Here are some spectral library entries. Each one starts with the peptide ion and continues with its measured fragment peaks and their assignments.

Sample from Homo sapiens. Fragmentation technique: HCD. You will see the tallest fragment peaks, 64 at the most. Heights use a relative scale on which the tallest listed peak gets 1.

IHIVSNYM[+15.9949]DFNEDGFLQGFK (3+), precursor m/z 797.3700
MZ 110.071 rel 0.22 id imm H
MZ 120.081 rel 1.00 id imm F
MZ 129.102 rel 0.23 id y1-H2O
MZ 130.086 rel 0.19 id y1-NH3
MZ 136.076 rel 0.43 id imm Y
MZ 147.113 rel 0.29 id y1
MZ 166.061 rel 0.10
MZ 173.128 rel 0.87
MZ 183.149 rel 0.09
MZ 201.124 rel 0.31
MZ 221.128 rel 0.18
MZ 223.154 rel 0.06 id a2
MZ 234.123 rel 0.18
MZ 235.107 rel 0.08
MZ 243.108 rel 0.06
MZ 251.150 rel 0.65 id b2
MZ 263.069 rel 0.16 id int(M[+15.9949]D)
MZ 270.145 rel 0.07
MZ 320.124 rel 0.08 id int(DGF)
MZ 343.234 rel 0.07
MZ 351.203 rel 0.45 id y3
MZ 357.248 rel 0.24
MZ 364.233 rel 0.61 id b3
MZ 401.231 rel 0.06
MZ 414.227 rel 0.08 id b7++
MZ 444.283 rel 0.06
MZ 462.236 rel 0.18 id y4-NH3
MZ 463.302 rel 0.24 id b4
MZ 479.257 rel 0.24 id y4
MZ 501.304 rel 0.20
MZ 513.255 rel 0.09
MZ 557.281 rel 0.10
MZ 592.348 rel 0.38 id y5
MZ 630.343 rel 0.31
MZ 640.336 rel 0.08
MZ 640.836 rel 0.09
MZ 664.377 rel 0.39 id b6
MZ 670.371 rel 0.06
MZ 714.358 rel 0.07
MZ 738.328 rel 0.06
MZ 740.332 rel 0.06 id b12++
MZ 770.694 rel 0.06
MZ 793.411 rel 0.08
MZ 811.942 rel 0.06
MZ 827.439 rel 0.49 id b7
MZ 896.953 rel 0.07
MZ 907.450 rel 0.19
MZ 911.461 rel 0.72 id y8
MZ 946.494 rel 0.08
MZ 974.465 rel 0.09 id b8
MZ 1022.488 rel 0.10 id y9-H2O
MZ 1033.418 rel 0.20
MZ 1040.505 rel 0.54 id y9
MZ 1061.489 rel 0.08 id y18-H2O++
MZ 1089.496 rel 0.33 id b9
MZ 1090.517 rel 0.15
MZ 1137.530 rel 0.08 id y10-NH3
MZ 1154.552 rel 0.67 id y10
MZ 1165.518 rel 0.08
MZ 1180.496 rel 0.15
MZ 1236.557 rel 0.10 id b10
MZ 1416.652 rel 0.10 id y12
MZ 1845.354 rel 0.07
MZ 1939.800 rel 0.06
Confidence: strong, 90%

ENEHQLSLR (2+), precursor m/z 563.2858
MZ 110.071 rel 0.14 id imm H
MZ 129.102 rel 0.05
MZ 136.075 rel 0.06
MZ 158.092 rel 0.03 id y1-NH3
MZ 173.091 rel 0.02
MZ 175.119 rel 0.14 id y1
MZ 199.071 rel 0.03
MZ 207.113 rel 0.07
MZ 209.055 rel 0.02
MZ 226.082 rel 0.10 id b2-H2O
MZ 235.107 rel 0.07
MZ 244.092 rel 0.06 id b2
MZ 249.099 rel 0.05 id int(EH-H2O)
MZ 266.124 rel 0.03 id int(HQ)
MZ 267.108 rel 0.05 id int(EH)
MZ 288.203 rel 0.04 id y2
MZ 338.099 rel 0.04
MZ 355.123 rel 0.03 id b3-H2O
MZ 359.703 rel 0.04
MZ 375.234 rel 0.25 id y3
MZ 377.221 rel 0.29 id y6++
MZ 424.223 rel 0.03
MZ 432.736 rel 0.08 id y7-H2O++
MZ 441.742 rel 0.06 id y7++
MZ 447.161 rel 0.02
MZ 464.187 rel 0.11
MZ 472.734 rel 0.02
MZ 481.738 rel 0.03
MZ 482.196 rel 0.02 id a4
MZ 482.252 rel 0.02
MZ 488.318 rel 0.35 id y4
MZ 490.253 rel 0.04 id y8-NH3++
MZ 492.183 rel 0.12 id b4-H2O
MZ 493.177 rel 0.03
MZ 498.765 rel 0.12 id y8++
MZ 504.249 rel 0.09
MZ 509.209 rel 0.04 id int(NEHQ)
MZ 510.195 rel 0.07 id b4
MZ 527.221 rel 0.03
MZ 536.763 rel 0.03
MZ 537.254 rel 0.02
MZ 545.275 rel 0.08
MZ 545.767 rel 0.21
MZ 554.280 rel 1.00 id prec-H2O++
MZ 592.247 rel 0.02
MZ 598.366 rel 0.06 id y5-H2O
MZ 599.350 rel 0.05 id y5-NH3
MZ 616.377 rel 0.56 id y5
MZ 620.242 rel 0.12 id b5-H2O
MZ 638.253 rel 0.05 id b5
MZ 675.367 rel 0.04
MZ 733.327 rel 0.05 id b6-H2O
MZ 734.321 rel 0.02
MZ 746.834 rel 0.02
MZ 751.331 rel 0.04 id b6
MZ 753.435 rel 0.28 id y6
MZ 776.412 rel 0.06
MZ 802.350 rel 0.02
MZ 820.362 rel 0.02 id b7-H2O
MZ 882.479 rel 0.11 id y7
MZ 889.497 rel 0.06
MZ 915.441 rel 0.02
MZ 1007.488 rel 0.03
MZ 1024.419 rel 0.02
Confidence: very strong, 99%

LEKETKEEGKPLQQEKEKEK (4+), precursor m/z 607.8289
MZ 129.102 rel 1.00 id y1-H2O
MZ 130.086 rel 0.10 id y1-NH3
MZ 136.076 rel 0.06
MZ 147.113 rel 0.17 id y1
MZ 175.119 rel 0.07
MZ 183.149 rel 0.06
MZ 185.092 rel 0.05
MZ 186.123 rel 0.12 id int(GK)
MZ 215.139 rel 0.36 id a2
MZ 230.150 rel 0.05 id int(TK)
MZ 240.134 rel 0.24
MZ 243.133 rel 0.18 id b2
MZ 258.145 rel 0.14 id y2-H2O
MZ 276.155 rel 0.10 id y2
MZ 359.193 rel 0.05 id int(KET)
MZ 387.187 rel 0.06 id int(EKE)
MZ 404.249 rel 0.07 id y3
MZ 470.223 rel 0.05
MZ 487.289 rel 0.05 id int(KETK)
MZ 488.234 rel 0.05 id int(EKET)
MZ 500.272 rel 0.07 id b4
MZ 515.283 rel 0.09 id y4-H2O
MZ 521.264 rel 0.05
MZ 533.294 rel 0.06 id y4
MZ 539.602 rel 0.05
MZ 543.292 rel 0.10
MZ 547.298 rel 0.08 id y18++++
MZ 547.547 rel 0.09 id y18++++ 13C
MZ 575.055 rel 0.06
MZ 575.304 rel 0.08
MZ 586.813 rel 0.08 id b10++
MZ 598.320 rel 0.06
MZ 601.314 rel 0.09 id b5
MZ 603.325 rel 0.11 id prec-H2O++++
MZ 603.576 rel 0.12 id prec-NH3++++
MZ 616.331 rel 0.05
MZ 619.841 rel 0.06 id y10-H2O++
MZ 628.844 rel 0.42 id y10++
MZ 643.680 rel 0.05 id y16+++
MZ 644.014 rel 0.07 id y16+++ 13C
MZ 661.388 rel 0.06 id y5
MZ 675.019 rel 0.07
MZ 680.691 rel 0.11
MZ 686.694 rel 0.12 id y17+++
MZ 721.403 rel 0.10 id y12++
MZ 723.392 rel 0.05
MZ 723.723 rel 0.12
MZ 729.392 rel 0.28 id y18+++
MZ 766.409 rel 0.06
MZ 766.736 rel 0.10
MZ 772.408 rel 0.11 id y19+++
MZ 772.740 rel 0.16 id y19+++ 13C
MZ 776.919 rel 0.05 id y13-H2O++
MZ 785.924 rel 0.11 id y13++
MZ 790.432 rel 0.07 id y6
MZ 808.895 rel 0.10
MZ 809.396 rel 0.16
MZ 841.441 rel 0.06
MZ 850.444 rel 0.13 id y14++
MZ 918.487 rel 0.08 id y7
MZ 930.486 rel 0.07
MZ 965.019 rel 0.06 id y16++
MZ 1029.540 rel 0.10 id y17++
MZ 1256.681 rel 0.09 id y10
Confidence: very strong, 99%

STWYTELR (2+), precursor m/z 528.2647
MZ 116.071 rel 0.16
MZ 120.082 rel 0.02
MZ 129.103 rel 0.01
MZ 130.066 rel 0.05
MZ 132.082 rel 0.07
MZ 136.077 rel 0.02 id imm Y
MZ 143.082 rel 0.14
MZ 158.094 rel 0.03 id y1-NH3
MZ 159.092 rel 0.71 id imm W
MZ 161.093 rel 0.16 id a2
MZ 170.061 rel 0.09
MZ 171.077 rel 0.03 id b2-H2O
MZ 171.150 rel 0.02
MZ 175.120 rel 0.11 id y1
MZ 185.166 rel 0.01
MZ 187.087 rel 0.08
MZ 189.088 rel 0.12 id b2
MZ 207.113 rel 0.03
MZ 213.161 rel 0.01
MZ 225.103 rel 0.01
MZ 228.099 rel 0.01
MZ 231.098 rel 0.02 id int(TE)
MZ 234.125 rel 0.01
MZ 250.124 rel 0.02
MZ 260.140 rel 0.04 id int(TW-CO)
MZ 270.124 rel 0.03 id int(TW-H2O)
MZ 271.178 rel 0.03 id y2-NH3
MZ 277.134 rel 0.01
MZ 288.136 rel 0.04 id int(TW)
MZ 288.204 rel 0.29 id y2
MZ 305.130 rel 0.07
MZ 322.156 rel 0.10 id int(WY-CO)
MZ 329.162 rel 0.02
MZ 333.124 rel 0.03
MZ 350.152 rel 0.03 id int(WY)
MZ 357.157 rel 0.12 id b3-H2O
MZ 375.167 rel 0.03 id b3
MZ 376.155 rel 0.01 id int(YTE-H2O)
MZ 382.210 rel 0.01
MZ 394.164 rel 0.01 id int(YTE)
MZ 399.235 rel 0.01 id y3-H2O
MZ 411.713 rel 0.03
MZ 416.161 rel 0.01
MZ 416.705 rel 0.07
MZ 417.251 rel 0.08 id y3
MZ 425.217 rel 0.02 id y6-H2O++
MZ 425.710 rel 0.19 id y6-NH3++
MZ 434.224 rel 0.01 id y6++
MZ 474.270 rel 0.01
MZ 500.285 rel 0.01 id y4-H2O
MZ 501.268 rel 0.02 id y4-NH3
MZ 518.296 rel 0.56 id y4
MZ 519.762 rel 0.02
MZ 663.350 rel 0.06 id y5-H2O
MZ 664.339 rel 0.04 id y5-NH3
MZ 674.389 rel 0.01
MZ 681.359 rel 1.00 id y5
MZ 721.357 rel 0.02
MZ 730.371 rel 0.02
MZ 736.363 rel 0.03
MZ 844.481 rel 0.01
MZ 849.424 rel 0.02 id y6-H2O
MZ 850.424 rel 0.03
MZ 867.440 rel 0.66 id y6
Confidence: very strong, 99%

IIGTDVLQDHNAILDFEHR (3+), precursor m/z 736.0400
MZ 110.073 rel 0.14 id imm H
MZ 120.082 rel 0.13 id imm F
MZ 129.104 rel 0.11
MZ 131.083 rel 0.12
MZ 133.087 rel 0.21
MZ 136.077 rel 0.10
MZ 141.067 rel 0.14
MZ 175.121 rel 0.33 id y1
MZ 198.151 rel 0.46
MZ 199.182 rel 0.26 id a2
MZ 217.084 rel 0.09 id int(TD)
MZ 226.146 rel 0.15
MZ 227.177 rel 0.12 id b2
MZ 242.153 rel 0.12 id int(LQ)
MZ 253.095 rel 0.08 id int(DH)
MZ 256.095 rel 0.25 id int(GTD-H2O)
MZ 274.106 rel 0.16 id int(GTD)
MZ 283.168 rel 0.36
MZ 312.181 rel 0.54 id y2
MZ 338.211 rel 0.20
MZ 356.222 rel 0.09
MZ 366.206 rel 0.45
MZ 384.217 rel 0.16
MZ 404.254 rel 0.12
MZ 408.708 rel 0.11 id y6++
MZ 441.224 rel 0.14 id y3
MZ 481.234 rel 0.77
MZ 499.244 rel 0.28
MZ 580.301 rel 0.09
MZ 588.294 rel 0.79 id y4
MZ 594.298 rel 0.10
MZ 598.315 rel 0.12
MZ 608.286 rel 0.10
MZ 626.321 rel 0.31 id y10++
MZ 654.993 rel 0.09
MZ 679.326 rel 0.18
MZ 683.834 rel 0.16 id y11++
MZ 703.323 rel 0.68 id y5
MZ 707.435 rel 0.12
MZ 738.859 rel 0.19 id y12-H2O++
MZ 739.354 rel 0.34 id y12-NH3++
MZ 747.864 rel 0.18 id y12++
MZ 790.439 rel 0.09
MZ 792.404 rel 0.09
MZ 795.897 rel 0.12 id y13-NH3++
MZ 804.406 rel 0.73 id y13++
MZ 816.407 rel 1.00 id y6
MZ 832.461 rel 0.10
MZ 853.941 rel 0.38 id y14++
MZ 893.414 rel 0.08
MZ 902.948 rel 0.17 id y15-NH3++
MZ 911.456 rel 0.52 id y15++
MZ 929.492 rel 0.35 id y7
MZ 961.980 rel 0.09 id y16++
MZ 962.502 rel 0.18
MZ 981.490 rel 0.14 id y17-H2O++
MZ 982.470 rel 0.09
MZ 990.494 rel 0.22 id y17++
MZ 1000.533 rel 0.31 id y8
MZ 1114.577 rel 0.32 id y9
MZ 1158.660 rel 0.12
MZ 1251.633 rel 0.15 id y10
MZ 1276.631 rel 0.19
MZ 1366.663 rel 0.14 id y11
Confidence: strong, 90%